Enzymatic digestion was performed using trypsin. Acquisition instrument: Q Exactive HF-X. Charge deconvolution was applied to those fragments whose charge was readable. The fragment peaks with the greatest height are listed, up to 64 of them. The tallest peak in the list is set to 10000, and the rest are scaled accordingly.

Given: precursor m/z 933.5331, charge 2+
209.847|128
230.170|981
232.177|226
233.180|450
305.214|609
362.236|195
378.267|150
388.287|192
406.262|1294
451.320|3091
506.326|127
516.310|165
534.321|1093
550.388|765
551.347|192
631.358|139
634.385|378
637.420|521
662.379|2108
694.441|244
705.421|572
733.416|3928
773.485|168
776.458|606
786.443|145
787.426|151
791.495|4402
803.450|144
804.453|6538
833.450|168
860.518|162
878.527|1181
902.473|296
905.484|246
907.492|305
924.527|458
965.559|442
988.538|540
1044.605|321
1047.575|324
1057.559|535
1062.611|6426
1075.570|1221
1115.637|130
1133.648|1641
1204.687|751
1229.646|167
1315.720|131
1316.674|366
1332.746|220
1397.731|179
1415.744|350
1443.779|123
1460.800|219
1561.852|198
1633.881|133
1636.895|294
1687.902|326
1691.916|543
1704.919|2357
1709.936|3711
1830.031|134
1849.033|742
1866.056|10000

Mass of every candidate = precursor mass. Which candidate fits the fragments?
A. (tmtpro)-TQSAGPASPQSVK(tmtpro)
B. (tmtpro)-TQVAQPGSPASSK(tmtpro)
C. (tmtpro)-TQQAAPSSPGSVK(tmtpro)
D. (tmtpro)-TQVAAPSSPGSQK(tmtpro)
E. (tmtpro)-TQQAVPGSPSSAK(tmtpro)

C ((tmtpro)-TQQAAPSSPGSVK(tmtpro)). Matching b and y ions: 10 for A, 6 for B, 22 for C, 6 for D and 10 for E.

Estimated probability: 99%
Explained peaks: 451.320 y1 | 550.388 y2 | 637.420 y3 | 694.441 y4 | 791.495 y5 | 878.527 y6 | 965.559 y7 | 1062.611 y8 | 1133.648 y9 | 1204.687 y10 | 1332.746 y11 | 1460.800 y12 | 406.262 b1 | 534.321 b2 | 662.379 b3 | 733.416 b4 | 804.453 b5 | 988.538 b7 | 1075.570 b8 | 1229.646 b10 | 1316.674 b11 | 1415.744 b12 | 773.485 y5-18 | 860.518 y6-18 | 1044.605 y8-18 | 1115.637 y9-18 | 1315.720 y11-17 | 1443.779 y12-17 | 516.310 b2-18 | 786.443 b5-18 | 787.426 b5-17 | 1057.559 b8-18 | 1397.731 b12-18 | 378.267 a1 | 506.326 a2 | 634.385 a3 | 705.421 a4 | 776.458 a5 | 1047.575 a8 | 924.527 parent-18(2+) | 1866.056 parent | 305.214 intact tag